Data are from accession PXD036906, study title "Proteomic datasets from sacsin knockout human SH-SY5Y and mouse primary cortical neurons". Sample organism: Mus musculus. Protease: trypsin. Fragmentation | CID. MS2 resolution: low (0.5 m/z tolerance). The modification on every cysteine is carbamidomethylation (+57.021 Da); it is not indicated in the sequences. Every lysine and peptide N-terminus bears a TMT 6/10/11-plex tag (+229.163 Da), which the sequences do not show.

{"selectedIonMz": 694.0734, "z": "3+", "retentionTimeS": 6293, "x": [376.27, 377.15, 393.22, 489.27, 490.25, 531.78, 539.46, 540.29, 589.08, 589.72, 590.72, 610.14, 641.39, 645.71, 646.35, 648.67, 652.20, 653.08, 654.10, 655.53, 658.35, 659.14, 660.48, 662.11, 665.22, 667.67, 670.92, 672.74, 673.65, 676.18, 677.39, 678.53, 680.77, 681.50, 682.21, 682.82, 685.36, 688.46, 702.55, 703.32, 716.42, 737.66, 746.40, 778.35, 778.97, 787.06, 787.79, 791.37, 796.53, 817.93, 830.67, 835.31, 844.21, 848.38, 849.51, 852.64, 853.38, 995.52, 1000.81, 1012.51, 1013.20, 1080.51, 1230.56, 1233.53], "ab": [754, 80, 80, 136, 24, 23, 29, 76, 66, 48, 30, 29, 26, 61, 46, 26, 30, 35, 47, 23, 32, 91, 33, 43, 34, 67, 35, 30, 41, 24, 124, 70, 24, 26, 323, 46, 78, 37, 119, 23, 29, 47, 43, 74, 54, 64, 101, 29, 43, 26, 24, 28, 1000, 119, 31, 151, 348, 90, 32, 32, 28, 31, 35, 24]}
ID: LSYTQSGNPLISTIK
Confidence: 0.90
Not ruled out: -
Mods: only the fixed ones
Formula: C88[13C]8H160N20[15N]2O28
Error: +0.1 ppm
Explained intensity: 51%
Protein: Protein DOP1B (Dop1b, Q3UHQ6)
Residues: 406-420
Species: Mus musculus
Neutral mass: 2079.198 Da
Assignments: [(376.27, "y_1"), (489.27, "y_2"), (677.39, "y_4"), (1080.51, "b_8"), (702.55, "b_11²⁺"), (853.38, "b_14²⁺"), (844.21, "b_14-H2O²⁺"), (787.79, "b_13-H2O²⁺ or b_13-NH3²⁺"), (377.15, "y_1 isotope"), (490.25, "y_2 isotope"), (678.53, "y_4 isotope")]